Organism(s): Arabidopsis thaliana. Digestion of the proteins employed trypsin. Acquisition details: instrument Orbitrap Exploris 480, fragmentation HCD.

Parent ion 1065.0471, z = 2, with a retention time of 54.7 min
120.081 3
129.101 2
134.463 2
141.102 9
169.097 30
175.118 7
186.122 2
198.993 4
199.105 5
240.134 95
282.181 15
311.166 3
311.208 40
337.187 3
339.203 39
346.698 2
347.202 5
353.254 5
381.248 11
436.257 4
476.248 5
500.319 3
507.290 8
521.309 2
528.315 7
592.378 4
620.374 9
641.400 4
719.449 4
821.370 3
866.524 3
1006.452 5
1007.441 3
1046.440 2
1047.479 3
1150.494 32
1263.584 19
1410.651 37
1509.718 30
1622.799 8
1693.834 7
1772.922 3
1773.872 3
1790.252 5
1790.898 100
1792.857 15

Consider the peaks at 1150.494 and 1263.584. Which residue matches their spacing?
The residue mass of leucine or isoleucine (L/I) is 113.084, which matches the gap of 113.090.

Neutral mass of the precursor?
2128.080 Da, from (m/z − 1.00728) × 2.

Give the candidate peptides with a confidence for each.
PAAVPAIVFLSGGQSEEEATR - near certain

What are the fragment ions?
1790.898: y17, 240.134: b3, 311.208: a4, 339.203: b4, 1410.651: y13, 1150.494: y11, 169.097: b2, 1509.718: y14, 1263.584: y12, 282.181: internal-PAI, 381.248: internal-VPAI, 620.374: b7, 141.102: a2, 507.290: b6, 1622.799: y15, 175.118: y1, 528.315: internal-PAIVF, 1693.834: y16, 347.202: y3, 1006.452: y9, 476.248: y4, 719.449: b8, 641.400: internal-PAIVFL, 436.257: b5, 592.378: a7, 1773.872: y17-NH3, 866.524: b9, 120.081: immonium F, 821.370: y7, 1046.440: y10-NH3

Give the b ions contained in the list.
b2, b3, b4, b5, b6, b7, b8 and b9.

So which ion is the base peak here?
m/z 1790.898 is labelled y17, which refers to the last 17 residues (PAIVFLSGGQSEEEATR), charge 1+.